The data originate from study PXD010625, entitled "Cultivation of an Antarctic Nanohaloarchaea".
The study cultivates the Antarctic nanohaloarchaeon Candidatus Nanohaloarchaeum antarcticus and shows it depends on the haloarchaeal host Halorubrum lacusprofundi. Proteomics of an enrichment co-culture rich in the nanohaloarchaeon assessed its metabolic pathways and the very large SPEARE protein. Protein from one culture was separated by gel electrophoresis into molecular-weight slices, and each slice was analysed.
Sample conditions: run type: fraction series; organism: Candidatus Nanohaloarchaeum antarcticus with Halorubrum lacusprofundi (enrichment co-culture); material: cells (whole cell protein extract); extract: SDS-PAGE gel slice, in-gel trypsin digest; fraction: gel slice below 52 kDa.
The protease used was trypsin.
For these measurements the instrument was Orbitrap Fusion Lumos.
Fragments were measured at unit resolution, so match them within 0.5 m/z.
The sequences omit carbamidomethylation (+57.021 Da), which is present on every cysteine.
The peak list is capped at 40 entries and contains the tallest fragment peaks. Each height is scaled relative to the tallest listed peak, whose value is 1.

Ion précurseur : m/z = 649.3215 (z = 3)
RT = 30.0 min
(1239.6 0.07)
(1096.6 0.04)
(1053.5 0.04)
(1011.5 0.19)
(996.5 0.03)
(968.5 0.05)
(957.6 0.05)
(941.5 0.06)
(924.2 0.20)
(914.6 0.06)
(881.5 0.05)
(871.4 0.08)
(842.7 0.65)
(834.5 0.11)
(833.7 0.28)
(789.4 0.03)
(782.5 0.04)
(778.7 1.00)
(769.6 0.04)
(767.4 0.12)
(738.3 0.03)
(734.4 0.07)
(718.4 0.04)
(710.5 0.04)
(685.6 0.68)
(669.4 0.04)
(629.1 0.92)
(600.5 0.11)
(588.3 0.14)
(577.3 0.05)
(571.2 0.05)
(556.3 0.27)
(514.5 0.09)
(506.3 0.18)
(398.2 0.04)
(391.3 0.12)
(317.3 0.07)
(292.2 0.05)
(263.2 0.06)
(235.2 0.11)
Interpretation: VYQWIGGDRPADVGDAAR, probability 99%
Molecular formula: C85H128N26O27
Mass error: -0.8 ppm
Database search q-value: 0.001
Measured neutral mass: 1944.943 Da
Stretches of unproven order: G7-D8, P10-D12, V13-D15, A16-R18
Ion assignments:
* 235.2 = a2+
* 263.2 = b2+
* 317.3 = y3+
* 391.3 = b3+
* 514.5 = y10++
* 556.3 = y16-H2O+++ or y16-NH3+++
* 577.3 = b4+
* 588.3 = y6+
* 600.5 = y12++
* 629.1 = y13++
* 685.6 = y14++
* 778.7 = y15++
* 833.7 = y16-H2O++ or y16-NH3++
* 842.7 = y16++
* 871.4 = y9+
* 924.2 = y17++
* 1239.6 = y13-NH3+